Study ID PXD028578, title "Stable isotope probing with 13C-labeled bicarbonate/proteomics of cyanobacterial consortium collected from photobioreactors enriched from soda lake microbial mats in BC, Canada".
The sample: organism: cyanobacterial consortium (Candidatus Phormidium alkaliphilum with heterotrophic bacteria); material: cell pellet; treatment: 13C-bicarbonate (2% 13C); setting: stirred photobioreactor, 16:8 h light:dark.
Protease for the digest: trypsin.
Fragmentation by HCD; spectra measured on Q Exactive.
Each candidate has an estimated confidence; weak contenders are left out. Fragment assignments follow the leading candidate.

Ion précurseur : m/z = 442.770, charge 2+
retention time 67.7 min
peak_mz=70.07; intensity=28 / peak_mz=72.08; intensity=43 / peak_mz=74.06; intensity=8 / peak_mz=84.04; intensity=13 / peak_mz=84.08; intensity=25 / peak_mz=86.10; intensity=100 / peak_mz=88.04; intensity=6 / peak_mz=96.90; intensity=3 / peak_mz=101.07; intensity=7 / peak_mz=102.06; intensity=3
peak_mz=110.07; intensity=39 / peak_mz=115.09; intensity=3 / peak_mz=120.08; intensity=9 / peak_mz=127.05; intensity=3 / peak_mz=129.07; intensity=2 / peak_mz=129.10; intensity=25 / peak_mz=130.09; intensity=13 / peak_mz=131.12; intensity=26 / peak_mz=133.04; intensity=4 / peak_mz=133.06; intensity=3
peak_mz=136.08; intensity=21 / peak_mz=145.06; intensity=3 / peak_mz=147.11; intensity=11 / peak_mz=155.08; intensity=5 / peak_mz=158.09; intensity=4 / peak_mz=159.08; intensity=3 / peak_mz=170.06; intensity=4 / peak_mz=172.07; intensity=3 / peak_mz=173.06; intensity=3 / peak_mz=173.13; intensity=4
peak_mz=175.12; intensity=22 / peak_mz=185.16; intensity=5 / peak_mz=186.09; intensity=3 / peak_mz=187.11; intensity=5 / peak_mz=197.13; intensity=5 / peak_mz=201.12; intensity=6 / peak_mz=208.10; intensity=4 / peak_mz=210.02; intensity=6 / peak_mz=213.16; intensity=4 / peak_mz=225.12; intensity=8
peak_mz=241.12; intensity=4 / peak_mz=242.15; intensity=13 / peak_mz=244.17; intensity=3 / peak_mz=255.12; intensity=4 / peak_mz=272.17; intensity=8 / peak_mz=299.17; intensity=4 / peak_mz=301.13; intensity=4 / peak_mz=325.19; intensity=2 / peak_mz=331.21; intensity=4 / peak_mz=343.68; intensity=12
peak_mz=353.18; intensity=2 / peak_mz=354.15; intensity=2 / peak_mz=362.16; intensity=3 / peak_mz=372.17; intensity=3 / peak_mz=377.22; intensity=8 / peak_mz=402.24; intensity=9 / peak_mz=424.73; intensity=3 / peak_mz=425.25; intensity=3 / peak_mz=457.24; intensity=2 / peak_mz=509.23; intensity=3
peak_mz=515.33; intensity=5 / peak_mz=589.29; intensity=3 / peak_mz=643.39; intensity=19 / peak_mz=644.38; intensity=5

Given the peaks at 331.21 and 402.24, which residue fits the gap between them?
Peak-to-peak difference 71.03; matches alanine (A), residue mass 71.04.

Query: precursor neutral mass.
A neutral mass of 883.525 Da follows from (m/z − 1.00728) × 2.

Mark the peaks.
y1 = 175.12, y3 = 331.21, y4 = 402.24, y5 = 515.33, y7 = 643.39, b2 = 242.15, b3 = 299.17, y1-NH3 = 158.09, b2-NH3 = 225.12, b4-NH3 = 353.18, imm V = 72.08, imm Q-NH3 = 84.04, imm L/I = 86.10, imm Q = 101.07

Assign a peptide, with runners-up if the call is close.
LQGAIAGVR, probability 0.99